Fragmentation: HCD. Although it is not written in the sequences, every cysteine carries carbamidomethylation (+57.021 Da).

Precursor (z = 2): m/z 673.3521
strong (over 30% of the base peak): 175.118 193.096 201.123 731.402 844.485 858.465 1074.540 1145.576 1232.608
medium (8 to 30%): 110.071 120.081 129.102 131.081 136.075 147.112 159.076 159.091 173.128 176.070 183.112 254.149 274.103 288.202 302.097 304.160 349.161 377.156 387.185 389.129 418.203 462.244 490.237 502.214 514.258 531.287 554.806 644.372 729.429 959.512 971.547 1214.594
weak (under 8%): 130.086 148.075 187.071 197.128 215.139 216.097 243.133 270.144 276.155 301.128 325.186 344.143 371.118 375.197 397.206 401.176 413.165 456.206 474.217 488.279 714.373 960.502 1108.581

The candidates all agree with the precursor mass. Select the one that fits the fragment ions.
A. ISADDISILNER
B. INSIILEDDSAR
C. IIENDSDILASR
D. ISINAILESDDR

Answer: A
b and y ions that find a matching peak: 14 for A, 2 for B, 2 for C and 4 for D.

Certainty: 0.99
Explained peaks: 175.118 = y(1) | 304.160 = y(2) | 418.203 = y(3) | 531.287 = y(4) | 644.372 = y(5) | 731.402 = y(6) | 844.485 = y(7) | 959.512 = y(8) | 1074.540 = y(9) | 1145.576 = y(10) | 1232.608 = y(11) | 201.123 = b(2) | 387.185 = b(4) | 502.214 = b(5) | 401.176 = y(3)-NH3 | 514.258 = y(4)-NH3 | 714.373 = y(6)-NH3 | 1214.594 = y(11)-H2O | 183.112 = b(2)-H2O | 254.149 = b(3)-H2O | 173.128 = a(2) | 474.217 = a(5) | 131.081 = int SA-CO | 159.076 = int SA | 187.071 = int AD | 274.103 = int SAD | 302.097 = int ADD | 344.143 = int DDI | 389.129 = int SADD